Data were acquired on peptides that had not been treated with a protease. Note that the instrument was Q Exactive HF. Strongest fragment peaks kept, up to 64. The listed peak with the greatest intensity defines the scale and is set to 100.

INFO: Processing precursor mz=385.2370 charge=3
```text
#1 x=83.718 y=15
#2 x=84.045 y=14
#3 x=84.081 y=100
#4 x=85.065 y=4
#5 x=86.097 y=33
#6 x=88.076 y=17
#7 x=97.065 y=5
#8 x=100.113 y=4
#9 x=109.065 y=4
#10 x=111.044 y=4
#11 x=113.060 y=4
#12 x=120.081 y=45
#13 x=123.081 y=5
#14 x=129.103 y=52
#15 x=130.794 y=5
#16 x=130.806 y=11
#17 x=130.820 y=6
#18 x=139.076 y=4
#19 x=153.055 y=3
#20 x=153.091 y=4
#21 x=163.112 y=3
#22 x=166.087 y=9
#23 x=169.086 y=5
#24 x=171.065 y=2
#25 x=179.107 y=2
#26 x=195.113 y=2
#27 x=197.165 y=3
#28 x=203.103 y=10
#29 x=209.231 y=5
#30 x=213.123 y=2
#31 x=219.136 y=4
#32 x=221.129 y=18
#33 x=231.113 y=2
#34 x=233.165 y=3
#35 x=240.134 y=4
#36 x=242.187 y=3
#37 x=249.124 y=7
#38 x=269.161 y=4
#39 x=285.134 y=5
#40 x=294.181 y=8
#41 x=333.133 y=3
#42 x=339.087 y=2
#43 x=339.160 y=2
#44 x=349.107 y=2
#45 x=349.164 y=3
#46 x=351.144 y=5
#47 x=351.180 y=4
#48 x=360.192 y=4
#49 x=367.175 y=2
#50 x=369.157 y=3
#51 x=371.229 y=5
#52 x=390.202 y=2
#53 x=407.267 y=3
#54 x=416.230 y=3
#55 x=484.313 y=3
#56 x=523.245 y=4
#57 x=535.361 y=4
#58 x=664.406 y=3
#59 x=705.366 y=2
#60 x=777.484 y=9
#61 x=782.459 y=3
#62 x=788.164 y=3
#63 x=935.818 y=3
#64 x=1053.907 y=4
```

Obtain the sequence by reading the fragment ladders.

The precursor appears at m/z 385.2370 with charge 3+; its neutral mass is 1152.689 Da.

From the C-terminus, the y series, with water plus one proton (19.018) as its origin:
y1 166.087: +147.069 = F
y2 294.181: +128.094 = K
y3 407.267: +113.086 = L/I
y4 535.361: +128.094 = K
y5 664.406: +129.045 = E
y6 777.484: +113.078 = L/I
From the end of the y ladder to the whole peptide (MH+): 376.21 = an open gap

What the steps support is [gap 376.21]LEKLKF; they leave the rest open. L stands for leucine or isoleucine, which have the same mass.

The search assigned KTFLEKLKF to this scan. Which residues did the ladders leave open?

376.21 Da is KTF, whose residues add up to 376.211.
Whole peptide: calculated 1152.691 Da, measured 1152.689.

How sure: very high, 99%
Fragment matches:
immonium E-H2O	84.05
immonium K-NH3	84.08
immonium L/I	86.10
immonium F	120.08
y1+	166.09
b2-NH3+	213.12
y2+	294.18
b3-NH3+	360.19
internal LEK	371.23
internal FLE	390.20
y3+	407.27
internal LEKL	484.31
y4+	535.36
y5+	664.41
y6+	777.48